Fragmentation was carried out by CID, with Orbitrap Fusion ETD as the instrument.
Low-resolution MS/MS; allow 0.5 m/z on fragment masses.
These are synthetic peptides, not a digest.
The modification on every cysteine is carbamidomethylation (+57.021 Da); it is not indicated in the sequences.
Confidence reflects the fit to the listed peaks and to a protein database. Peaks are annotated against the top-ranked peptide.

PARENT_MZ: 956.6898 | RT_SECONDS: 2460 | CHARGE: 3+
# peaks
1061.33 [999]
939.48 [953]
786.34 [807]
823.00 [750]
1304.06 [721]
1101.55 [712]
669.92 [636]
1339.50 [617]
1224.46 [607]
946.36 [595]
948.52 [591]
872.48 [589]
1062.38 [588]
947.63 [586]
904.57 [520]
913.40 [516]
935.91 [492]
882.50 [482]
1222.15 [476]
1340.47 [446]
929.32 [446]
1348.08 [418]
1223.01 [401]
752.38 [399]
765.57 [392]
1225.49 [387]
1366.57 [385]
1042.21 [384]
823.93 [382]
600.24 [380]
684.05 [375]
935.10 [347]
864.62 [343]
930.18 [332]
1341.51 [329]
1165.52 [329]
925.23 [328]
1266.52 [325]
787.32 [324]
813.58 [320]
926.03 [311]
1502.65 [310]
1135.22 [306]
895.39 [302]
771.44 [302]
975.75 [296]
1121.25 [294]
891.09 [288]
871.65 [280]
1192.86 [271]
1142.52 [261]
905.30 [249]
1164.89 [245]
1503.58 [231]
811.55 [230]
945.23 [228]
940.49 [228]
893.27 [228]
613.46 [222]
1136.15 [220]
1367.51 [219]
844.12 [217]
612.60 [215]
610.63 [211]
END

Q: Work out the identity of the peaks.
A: y8 (1061.33) | y6 (786.34) | b12++ (823.00) | y10 (1339.50) | y9 (1224.46) | y7 (946.36) | y8 M+1 (1062.38) | b13++ (904.57) | y18++ (1222.15) | y10 M+1 (1340.47) | b11++ (765.57) | y9 M+1 (1225.49) | b10 (1366.57) | y4 (600.24) | b10++ (684.05) | y6 M+1 (787.32) | y11 (1502.65) | b17++ (1135.22) | y14++ (975.75) | y16++ (1121.25) | b18++ (1192.86) | y17++ (1164.89) | y11 M+1 (1503.58) | b10 M+1 (1367.51) | b9++ (610.63)

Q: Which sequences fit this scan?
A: M(ox)DYDSYQHYFYDYDCGEDFYR
Match confidence: 0.99
Next best: none close

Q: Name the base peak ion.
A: The peak at m/z 1061.33 comes from y8, that is, the last 8 residues (DCGEDFYR), charge 1+.

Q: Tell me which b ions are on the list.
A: b9, b10, b11, b12, b13, b17 and b18.

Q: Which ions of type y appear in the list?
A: y4, y6, y7, y8, y9, y10, y11, y14, y16, y17 and y18.

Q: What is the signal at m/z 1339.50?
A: Ion: y10. m/z: 1339.50. Corresponds to the last 10 residues (DYDCGEDFYR), charge 1+.